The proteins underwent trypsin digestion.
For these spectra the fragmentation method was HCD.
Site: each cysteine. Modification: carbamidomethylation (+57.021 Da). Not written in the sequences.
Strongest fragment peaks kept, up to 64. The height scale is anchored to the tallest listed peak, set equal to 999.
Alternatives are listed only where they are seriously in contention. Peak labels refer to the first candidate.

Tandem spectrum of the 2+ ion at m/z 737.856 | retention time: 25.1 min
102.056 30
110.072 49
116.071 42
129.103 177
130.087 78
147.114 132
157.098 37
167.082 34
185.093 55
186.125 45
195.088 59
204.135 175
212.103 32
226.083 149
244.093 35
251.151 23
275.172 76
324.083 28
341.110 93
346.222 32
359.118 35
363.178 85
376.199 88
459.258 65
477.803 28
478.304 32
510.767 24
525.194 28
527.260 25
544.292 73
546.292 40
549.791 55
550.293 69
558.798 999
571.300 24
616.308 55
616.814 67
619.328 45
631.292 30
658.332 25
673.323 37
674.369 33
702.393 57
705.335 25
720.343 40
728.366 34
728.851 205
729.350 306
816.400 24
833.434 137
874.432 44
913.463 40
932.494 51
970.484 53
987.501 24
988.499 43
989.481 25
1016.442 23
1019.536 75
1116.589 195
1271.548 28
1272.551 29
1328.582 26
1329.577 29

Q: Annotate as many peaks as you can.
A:
147.11  y1 +K
204.14  y2 +G
275.17  y3 +A
459.26  y5 +PS
546.29  y6 +S
702.39  y7 +R
833.43  y8 +M
932.49  y9 +V
1019.54  y10 +S
1116.59  y11 +P
558.80  y11 2+
616.31  y12 2+ +D
673.32  y13 2+ +N
244.09  b2 +EN
359.12  b3 +D
1016.44  b9
1328.58  b13
129.10  y1-H2O
130.09  y1-NH3
186.13  y2-H2O
816.40  y8-NH3
549.79  y11-H2O 2+
226.08  b2-H2O
341.11  b3-H2O
525.19  b5-H2O
102.06  a1
728.85  parent-H2O 2+
729.35  parent-NH3 2+
157.10  int(PS-CO)
167.08  int(PS-H2O)
185.09  int(PS)
571.30  int(PSVMR)
658.33  int(PSVMRS)
550.29  y11-H2O 2+ isotope
616.81  y12 2+ isotope
1329.58  b13 isotope

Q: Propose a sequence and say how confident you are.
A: ENDPSVMRSPSAGK
Certainty: confident
Runners-up: none in contention

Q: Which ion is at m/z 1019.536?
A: For m/z 1019.536, the assignment is y10: the last 10 residues (SVMRSPSAGK), charge 1+.

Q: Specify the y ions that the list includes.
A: y1, y2, y3, y5, y6, y7, y8, y9, y10, y11, y12 and y13.

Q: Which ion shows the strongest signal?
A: The ion y11 2+ gives the peak at m/z 558.798; it corresponds to the last 11 residues (PSVMRSPSAGK), charge 2+.